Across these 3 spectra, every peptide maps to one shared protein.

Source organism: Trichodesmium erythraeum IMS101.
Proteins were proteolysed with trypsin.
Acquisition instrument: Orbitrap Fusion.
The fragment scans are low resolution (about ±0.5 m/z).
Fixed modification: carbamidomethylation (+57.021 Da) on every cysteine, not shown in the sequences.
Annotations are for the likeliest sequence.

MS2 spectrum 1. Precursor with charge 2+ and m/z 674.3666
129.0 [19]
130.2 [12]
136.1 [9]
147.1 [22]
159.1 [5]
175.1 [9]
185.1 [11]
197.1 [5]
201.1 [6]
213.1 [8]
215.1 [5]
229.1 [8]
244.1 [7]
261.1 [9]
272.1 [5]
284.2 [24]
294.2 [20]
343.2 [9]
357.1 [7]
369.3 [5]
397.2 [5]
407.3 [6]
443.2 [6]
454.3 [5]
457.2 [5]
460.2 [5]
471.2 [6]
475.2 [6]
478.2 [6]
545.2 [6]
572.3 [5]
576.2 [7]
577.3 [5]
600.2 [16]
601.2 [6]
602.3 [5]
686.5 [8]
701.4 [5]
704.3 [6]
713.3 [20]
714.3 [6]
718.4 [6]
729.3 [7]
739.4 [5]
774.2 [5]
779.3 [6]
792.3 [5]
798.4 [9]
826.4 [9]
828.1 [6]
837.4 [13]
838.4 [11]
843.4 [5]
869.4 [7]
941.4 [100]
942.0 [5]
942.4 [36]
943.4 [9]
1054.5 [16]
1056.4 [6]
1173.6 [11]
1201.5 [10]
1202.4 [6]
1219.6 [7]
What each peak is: y(1)-H2O (129.0), y(1) (147.1), b(2)-NH3 (197.1), y(2) (294.2), b(3) (343.2), y(3) (407.3), a(4) (443.2), b(4)-NH3 (454.3), b(4) (471.2), a(5) (572.3), b(5) (600.2), b(5) iso1 (601.2), b(6) (713.3), b(6) iso1 (714.3), a(7) (798.4), b(7) (826.4), b(8) (941.4), b(9) (1054.5), a(10) (1173.6), b(10) (1201.5), b(10) iso1 (1202.4)
Suggested sequence: GREQELIDIFK (prob. 99%)

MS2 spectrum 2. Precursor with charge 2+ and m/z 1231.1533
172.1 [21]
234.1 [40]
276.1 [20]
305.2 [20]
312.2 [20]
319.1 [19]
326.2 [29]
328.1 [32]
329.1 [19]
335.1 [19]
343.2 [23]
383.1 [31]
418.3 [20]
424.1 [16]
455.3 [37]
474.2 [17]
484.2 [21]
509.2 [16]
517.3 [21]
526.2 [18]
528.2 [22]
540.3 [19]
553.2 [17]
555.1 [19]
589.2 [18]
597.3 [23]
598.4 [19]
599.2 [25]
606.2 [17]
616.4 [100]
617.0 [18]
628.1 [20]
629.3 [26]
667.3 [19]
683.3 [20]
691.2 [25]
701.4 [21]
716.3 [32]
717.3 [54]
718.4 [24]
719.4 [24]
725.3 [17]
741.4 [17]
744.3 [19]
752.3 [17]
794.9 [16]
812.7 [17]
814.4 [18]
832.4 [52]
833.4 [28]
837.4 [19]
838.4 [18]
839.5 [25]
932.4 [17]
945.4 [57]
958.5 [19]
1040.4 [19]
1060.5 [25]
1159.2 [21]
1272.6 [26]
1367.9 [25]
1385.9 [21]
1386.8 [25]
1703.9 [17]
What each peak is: b(2) (172.1), y(2) (234.1), y(3) (305.2), b(3) (319.1), y(4) (418.3), y(6)-NH3 (599.2), y(6) (616.4), b(6)-H2O (716.3), y(7) or b(6)-NH3 (717.3), y(8)-H2O (814.4), y(8) (832.4), y(8) iso1 (833.4), y(9) (945.4), y(12) (1272.6), y(13) (1385.9)
Suggested sequence: GNFQTWNDILLTLLDTPTIASK (prob. 99%)

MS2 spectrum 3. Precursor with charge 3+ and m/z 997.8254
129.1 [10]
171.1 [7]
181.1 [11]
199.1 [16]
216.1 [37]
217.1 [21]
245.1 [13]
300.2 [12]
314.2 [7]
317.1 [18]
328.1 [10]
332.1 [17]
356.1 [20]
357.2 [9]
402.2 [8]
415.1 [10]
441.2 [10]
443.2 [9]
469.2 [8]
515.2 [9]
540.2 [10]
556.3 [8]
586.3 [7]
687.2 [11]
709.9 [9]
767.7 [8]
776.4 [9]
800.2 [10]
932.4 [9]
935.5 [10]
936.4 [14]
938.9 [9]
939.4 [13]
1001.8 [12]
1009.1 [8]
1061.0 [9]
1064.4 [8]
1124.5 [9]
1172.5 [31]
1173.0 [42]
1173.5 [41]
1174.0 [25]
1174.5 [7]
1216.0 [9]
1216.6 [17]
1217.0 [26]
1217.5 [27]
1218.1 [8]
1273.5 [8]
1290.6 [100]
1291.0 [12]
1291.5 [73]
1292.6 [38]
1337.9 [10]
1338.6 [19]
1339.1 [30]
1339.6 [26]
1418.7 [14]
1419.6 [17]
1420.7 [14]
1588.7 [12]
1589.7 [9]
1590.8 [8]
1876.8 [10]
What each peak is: b(2)-NH3 (199.1), b(2) (216.1), b(3)-NH3 (300.2), b(3) (317.1), y(3) (402.2), y(4) (515.2), y(11) 2+ (709.9), y(7) (935.5), y(16) 2+ (938.9), y(8) (1064.4), y(19) 2+ (1124.5), y(20) 2+ (1173.0), y(21) 2+ (1216.6), y(10)-NH3 (1273.5), y(10) (1290.6), y(23) 2+ (1338.6), y(11) (1418.7), y(13) (1588.7), y(13) iso1 (1589.7)
Suggested sequence: SQTPFSPEEIASEGIKPEEYQEILNR (prob. 99%)

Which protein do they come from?
Phosphoribosylformylglycinamidine synthase subunit PurL (purL, Q111N1).

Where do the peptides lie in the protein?
SQTPFSPEEIASEGIKPEEYQEILNR (2-27), GREQELIDIFK (322-332), GNFQTWNDILLTLLDTPTIASK (409-430).

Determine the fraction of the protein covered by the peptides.
The protein has 775 residues and they cover 59 of them (8%).